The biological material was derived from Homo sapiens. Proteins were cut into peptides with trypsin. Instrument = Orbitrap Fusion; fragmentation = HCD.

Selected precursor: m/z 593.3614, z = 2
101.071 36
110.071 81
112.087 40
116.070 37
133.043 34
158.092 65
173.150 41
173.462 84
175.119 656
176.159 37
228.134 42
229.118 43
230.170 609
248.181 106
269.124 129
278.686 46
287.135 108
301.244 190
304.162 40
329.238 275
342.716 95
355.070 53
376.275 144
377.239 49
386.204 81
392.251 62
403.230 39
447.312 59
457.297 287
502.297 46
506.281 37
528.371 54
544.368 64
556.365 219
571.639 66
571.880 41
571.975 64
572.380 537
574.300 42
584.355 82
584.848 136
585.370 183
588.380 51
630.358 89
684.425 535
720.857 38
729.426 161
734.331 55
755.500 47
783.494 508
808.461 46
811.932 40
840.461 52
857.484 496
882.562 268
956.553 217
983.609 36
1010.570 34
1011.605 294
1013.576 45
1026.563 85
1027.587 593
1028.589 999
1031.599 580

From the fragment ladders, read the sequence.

In neutral form, the 2+ precursor at m/z 593.3614 has a mass of 1184.708 Da.

Reading the y ions from the C-terminus, with water plus a proton (19.018) as the start:
y1 175.119: +156.101 = R
y2 304.162: +129.043 = E
y3 403.230: +99.068 = V
y4 502.297: +99.067 = V
y5 630.358: +128.061 = Q
y6 729.426: +99.068 = V
y7 857.484: +128.058 = Q
MH+ exceeds the last y ion by 328.23, corresponding to V with the terminal +229.16

b series from the N-terminal end, starting value H+ (1.007):
b1 329.238: +328.231 = V with the terminal +229.16
b2 457.297: +128.059 = Q
b3 556.365: +99.068 = V
b4 684.425: +128.060 = Q
b5 783.494: +99.069 = V
b6 882.562: +99.068 = V
b7 1011.605: +129.043 = E
The gap from the last b ion to the whole peptide (MH+, less water) is 156.10, which corresponds to R

Matched peptide: (+229.16)-VQVQVVER. Calculated mass: 1184.708 Da.

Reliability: 0.99
Fragment assignments: 175.119 y1+ | 304.162 y2+ | 403.230 y3+ | 502.297 y4+ | 630.358 y5+ | 729.426 y6+ | 857.484 y7+ | 329.238 b1+ | 457.297 b2+ | 556.365 b3+ | 684.425 b4+ | 783.494 b5+ | 882.562 b6+ | 1011.605 b7+ | 158.092 y1-NH3+ | 287.135 y2-NH3+ | 386.204 y3-NH3+ | 840.461 y7-NH3+ | 301.244 a1+ | 528.371 a3+ | 755.500 a5+ | 983.609 a7+ | 584.355 p-H2O++ | 584.848 p-NH3++ | 228.134 internal-QV | 229.118 internal-VE | 101.071 imm. Q | 112.087 imm. R-NH3 | 230.170 cleaved tag